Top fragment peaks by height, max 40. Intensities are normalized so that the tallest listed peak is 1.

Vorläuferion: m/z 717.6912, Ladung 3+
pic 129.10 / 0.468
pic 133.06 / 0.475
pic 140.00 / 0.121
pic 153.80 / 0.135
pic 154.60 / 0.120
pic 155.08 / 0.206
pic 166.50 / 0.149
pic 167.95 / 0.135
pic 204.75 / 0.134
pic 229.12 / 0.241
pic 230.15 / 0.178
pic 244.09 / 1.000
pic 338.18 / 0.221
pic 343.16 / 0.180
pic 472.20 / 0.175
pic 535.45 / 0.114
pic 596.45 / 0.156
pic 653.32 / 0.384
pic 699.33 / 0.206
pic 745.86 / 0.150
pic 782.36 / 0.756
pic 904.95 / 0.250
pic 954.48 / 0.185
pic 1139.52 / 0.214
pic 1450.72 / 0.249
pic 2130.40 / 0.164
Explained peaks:
  338.18 y2
  653.32 y5
  782.36 y6
  1139.52 y10
  1450.72 y13
  904.95 y16^2
  954.48 y17^2
  244.09 b2
  343.16 b3
  472.20 b4
  229.12 VE internal
  230.15 TK internal
Candidate: DQVETKPTIGSNVEEVSYR (good, 90%)
Matched intensity: 60% | Cleavages seen: 8 of 18 | Source protein: ADP-ribosylation factor-like protein 5 (arl-5, P34212) | Location: 41-59 | Taxon: Caenorhabditis elegans | Neutral mass: 2150.052 Da | Residues whose order the peaks leave open: D1-Q2, T5-K6, P7-I9, G10-V13, E15-S17, Y18-R19

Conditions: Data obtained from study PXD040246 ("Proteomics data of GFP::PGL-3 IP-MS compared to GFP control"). The sample is from Caenorhabditis elegans. Enzyme used for proteolysis: trypsin. Setup: Orbitrap Exploris 480, HCD.